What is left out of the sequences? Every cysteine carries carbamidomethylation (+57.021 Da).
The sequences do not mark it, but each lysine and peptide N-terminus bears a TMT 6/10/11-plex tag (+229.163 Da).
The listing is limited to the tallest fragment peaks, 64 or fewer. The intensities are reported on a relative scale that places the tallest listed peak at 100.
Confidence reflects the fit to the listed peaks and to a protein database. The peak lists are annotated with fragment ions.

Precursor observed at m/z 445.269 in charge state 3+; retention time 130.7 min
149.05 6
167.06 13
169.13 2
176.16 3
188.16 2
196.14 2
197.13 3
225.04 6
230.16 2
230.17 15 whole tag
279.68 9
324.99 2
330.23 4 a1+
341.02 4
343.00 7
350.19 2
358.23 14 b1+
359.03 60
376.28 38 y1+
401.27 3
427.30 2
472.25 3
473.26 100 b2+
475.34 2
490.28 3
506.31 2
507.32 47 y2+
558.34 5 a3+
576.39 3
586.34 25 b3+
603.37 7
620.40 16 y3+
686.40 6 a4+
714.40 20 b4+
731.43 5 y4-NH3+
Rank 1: QDIQIMK (near certain)
Elemental formula: C53[13C]8H106N12[15N]2O16S | Explained intensity: 67% | Bond coverage: 6 of 6 | From protein: Serine protease inhibitor Kazal-type 4 (SPINK4, O60575) | Location: 76-82 | Protein's organism: Homo sapiens | Residues whose order the peaks leave open: none

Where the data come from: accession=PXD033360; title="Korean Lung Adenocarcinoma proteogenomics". The origin of the sample is Homo sapiens. Peptides were generated by digestion with trypsin. Instrument used: Q Exactive. Fragmentation used: HCD.